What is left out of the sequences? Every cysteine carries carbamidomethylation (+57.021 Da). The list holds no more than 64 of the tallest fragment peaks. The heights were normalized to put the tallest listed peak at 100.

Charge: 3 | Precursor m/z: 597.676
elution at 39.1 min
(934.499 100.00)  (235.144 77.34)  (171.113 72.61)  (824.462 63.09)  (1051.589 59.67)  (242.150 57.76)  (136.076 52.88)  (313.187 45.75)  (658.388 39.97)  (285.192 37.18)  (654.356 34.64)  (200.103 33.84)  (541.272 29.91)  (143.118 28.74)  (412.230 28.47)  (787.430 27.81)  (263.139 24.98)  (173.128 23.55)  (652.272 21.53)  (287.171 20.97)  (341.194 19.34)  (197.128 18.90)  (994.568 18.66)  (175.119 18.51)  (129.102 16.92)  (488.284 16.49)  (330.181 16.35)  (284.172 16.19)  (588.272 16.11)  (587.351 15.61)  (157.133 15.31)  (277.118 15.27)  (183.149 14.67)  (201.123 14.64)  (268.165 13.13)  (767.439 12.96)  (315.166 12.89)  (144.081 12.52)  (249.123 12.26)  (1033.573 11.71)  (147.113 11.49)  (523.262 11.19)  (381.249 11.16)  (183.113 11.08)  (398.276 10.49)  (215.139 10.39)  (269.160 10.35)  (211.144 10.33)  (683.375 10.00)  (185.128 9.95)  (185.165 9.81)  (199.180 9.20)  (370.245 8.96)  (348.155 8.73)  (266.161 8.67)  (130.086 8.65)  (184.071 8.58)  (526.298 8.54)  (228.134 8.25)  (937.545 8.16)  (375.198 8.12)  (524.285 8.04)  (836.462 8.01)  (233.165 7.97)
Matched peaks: y1-H2O (129.10), y1-NH3 (130.09), a2 (143.12), y1 (147.11), b2 (171.11), int(GAA) (200.10), int(GIG) (228.13), b3 (242.15), y2-H2O (266.16), y2 (284.17), a4 (285.19), b4 (313.19), int(IGSG) (315.17), y3 (341.19), y4 (412.23), y5-H2O (523.26), y11 2+ (526.30), y5 (541.27), y6 (654.36), y15 2+ (683.38), y7 (767.44), y8 (824.46), b11-H2O (836.46), y9 (937.55), y10 (994.57), y11-H2O (1033.57), y11 (1051.59)
First choice: IGAAIGSGIGGLGLIEAGHK, probability 0.99
Formula: C79H135N23O24
Share of listed intensity explained: 48%
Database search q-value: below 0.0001
From protein: 3-oxoacyl-[acyl-carrier-protein] synthase 2 (fabF, B6EJ01)
Organism: Aliivibrio salmonicida
Measured neutral mass: 1790.006 Da

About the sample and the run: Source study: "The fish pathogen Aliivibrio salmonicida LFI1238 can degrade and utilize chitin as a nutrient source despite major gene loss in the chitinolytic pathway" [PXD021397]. The analysed material came from Aliivibrio salmonicida LFI1238. Experimental condition: strain: LFI1238; medium: minimal medium with 1% beta-chitin as sole carbon source; time: mid-exponential phase. Cleaved with trypsin. Tandem mass spectra were obtained on Q Exactive by means of HCD fragmentation.